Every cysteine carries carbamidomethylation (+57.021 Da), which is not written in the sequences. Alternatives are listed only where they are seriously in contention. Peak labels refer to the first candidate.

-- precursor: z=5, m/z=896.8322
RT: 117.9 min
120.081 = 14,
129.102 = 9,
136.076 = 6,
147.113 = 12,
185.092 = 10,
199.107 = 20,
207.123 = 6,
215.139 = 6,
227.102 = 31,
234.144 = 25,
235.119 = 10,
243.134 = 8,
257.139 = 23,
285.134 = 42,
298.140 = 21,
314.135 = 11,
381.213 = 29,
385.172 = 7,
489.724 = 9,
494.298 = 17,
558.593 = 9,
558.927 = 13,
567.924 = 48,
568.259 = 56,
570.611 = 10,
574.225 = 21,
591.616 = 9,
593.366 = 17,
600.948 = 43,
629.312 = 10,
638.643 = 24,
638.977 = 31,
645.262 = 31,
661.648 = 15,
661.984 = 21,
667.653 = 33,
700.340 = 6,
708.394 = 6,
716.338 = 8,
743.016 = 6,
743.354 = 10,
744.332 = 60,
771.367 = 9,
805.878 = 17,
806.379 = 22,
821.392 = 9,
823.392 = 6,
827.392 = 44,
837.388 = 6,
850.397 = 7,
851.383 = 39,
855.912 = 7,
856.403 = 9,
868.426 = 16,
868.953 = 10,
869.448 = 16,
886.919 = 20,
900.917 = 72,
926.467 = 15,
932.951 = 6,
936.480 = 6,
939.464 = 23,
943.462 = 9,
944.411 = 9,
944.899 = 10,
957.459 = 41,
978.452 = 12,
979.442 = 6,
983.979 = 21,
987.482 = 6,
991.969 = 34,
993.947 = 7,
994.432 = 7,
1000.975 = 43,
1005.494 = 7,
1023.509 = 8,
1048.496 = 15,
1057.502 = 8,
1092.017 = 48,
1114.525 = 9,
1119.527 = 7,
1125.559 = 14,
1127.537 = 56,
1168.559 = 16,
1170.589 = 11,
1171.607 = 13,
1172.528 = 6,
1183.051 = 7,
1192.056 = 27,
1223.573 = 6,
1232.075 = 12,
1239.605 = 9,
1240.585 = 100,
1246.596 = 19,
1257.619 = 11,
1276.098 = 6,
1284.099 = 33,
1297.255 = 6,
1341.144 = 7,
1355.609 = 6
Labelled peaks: 147.11 -> y1 +K, 234.14 -> y2 +S, 381.21 -> y3 +F, 494.30 -> y4 +L, 593.37 -> y5 +V, 708.39 -> y6 +D, 868.43 -> y7 +C, 939.46 -> y8 +A, 1125.56 -> y10 +SV, 1240.59 -> y11 +D, 868.95 -> y15(2+), 926.47 -> y16(2+) +D, 983.98 -> y17(2+) +D, 1048.50 -> y18(2+) +E, 1092.02 -> y19(2+) +S, 1127.54 -> y20(2+) +A, 1192.06 -> y21(2+) +E, 827.39 -> y22(3+) +P, 1284.10 -> y23(2+) +S, 856.40 -> y23(3+), 285.13 -> b2 +HF, 574.23 -> b5 +SSD, 645.26 -> b6 +A, 744.33 -> b7 +V, 978.45 -> b9 +PH, 489.72 -> b9(2+), 771.37 -> b13(2+), 851.38 -> b14(2+) +C, 567.92 -> b14(3+), 900.92 -> b15(2+) +V, 600.95 -> b15(3+), 957.46 -> b16(2+) +L, 638.64 -> b16(3+), 1000.98 -> b17(2+) +S, 667.65 -> b17(3+), 743.02 -> b19(3+) +PE, 129.10 -> y1-H2O, 1183.05 -> y21-H2O(2+), 1232.08 -> y22-NH3(2+), 991.97 -> b17-H2O(2+), 257.14 -> a2, 716.34 -> a7, 185.09 -> int. SP, 199.11 -> int. PE-CO, 207.12 -> int. PH-CO, 227.10 -> int. PE, 235.12 -> int. PH, 298.14 -> int. PEA, 314.14 -> int. SPE, 385.17 -> int. SPEA, 823.39 -> int. PRFYCV, 120.08 -> immonium F, 136.08 -> immonium Y, 568.26 -> b14(3+) isotope, 638.98 -> b16(3+) isotope, 743.35 -> b19(3+) isotope, 869.45 -> y15(2+) isotope
Interpretation: HFSSDAVPHPRFYCVLSPEASEDDLNRLDSVACDVLFSK
Est. probability: 0.90
Molecular formula: C196H295N53O64S2; Monoisotopic mass: 4479.0900 Da; Bonds covered: 27 of 38; Neutral mass: 4479.125 Da

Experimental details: The proteins were cleaved with trypsin. Mass spectrometer Orbitrap Exploris 480, fragmentation HCD.